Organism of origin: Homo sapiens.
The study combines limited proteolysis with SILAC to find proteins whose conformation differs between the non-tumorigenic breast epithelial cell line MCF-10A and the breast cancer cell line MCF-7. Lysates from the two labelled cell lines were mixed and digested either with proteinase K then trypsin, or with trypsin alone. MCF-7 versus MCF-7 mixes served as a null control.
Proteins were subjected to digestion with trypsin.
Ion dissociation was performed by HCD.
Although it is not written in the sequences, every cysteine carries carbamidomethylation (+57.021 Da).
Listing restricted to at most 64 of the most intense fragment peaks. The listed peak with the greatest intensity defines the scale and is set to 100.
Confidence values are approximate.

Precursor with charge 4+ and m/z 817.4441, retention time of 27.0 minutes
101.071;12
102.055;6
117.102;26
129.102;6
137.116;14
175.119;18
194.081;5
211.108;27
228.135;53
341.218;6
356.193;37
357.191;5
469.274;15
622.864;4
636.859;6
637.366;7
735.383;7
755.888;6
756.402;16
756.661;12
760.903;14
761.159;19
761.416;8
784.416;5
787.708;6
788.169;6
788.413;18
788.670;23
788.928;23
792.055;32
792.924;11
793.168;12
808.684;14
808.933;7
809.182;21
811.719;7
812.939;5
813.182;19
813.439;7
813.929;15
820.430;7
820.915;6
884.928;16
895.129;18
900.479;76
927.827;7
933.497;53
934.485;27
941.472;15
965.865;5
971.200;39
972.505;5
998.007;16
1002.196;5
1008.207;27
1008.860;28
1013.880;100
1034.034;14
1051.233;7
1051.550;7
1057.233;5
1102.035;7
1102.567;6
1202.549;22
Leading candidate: VQQLVPKRDHALLEEQSKQQSNEHLRR
ID confidence: highly likely
PTMs: none
Chemical formula: C138H232N48O44
Calculated mass: 3265.7392 Da
Precursor error: +2.5 ppm
Source protein: Alpha-actinin-4 (ACTN4, O43707)
Species: Homo sapiens
Neutral mass: 3265.747 Da
What each peak is: y1 = 175.119; y12^2 = 755.888; y13^2 = 820.430; y14^2 = 884.928; y15^2 = 941.472; y16^2 = 998.007; y22^3 = 900.479; y23^3 = 933.497; y24^3 = 971.200; y25^3 = 1013.880; b2 = 228.135; b3 = 356.193; b4 = 469.274; b11^2 = 636.859; b2-NH3 = 211.108; p-H2O^4 = 812.939; p-NH3^4 = 813.182; int QLV = 341.218; imm(Q) = 101.071; imm(E) = 102.055; b11^2+i = 637.366; p-NH3^4+i = 813.439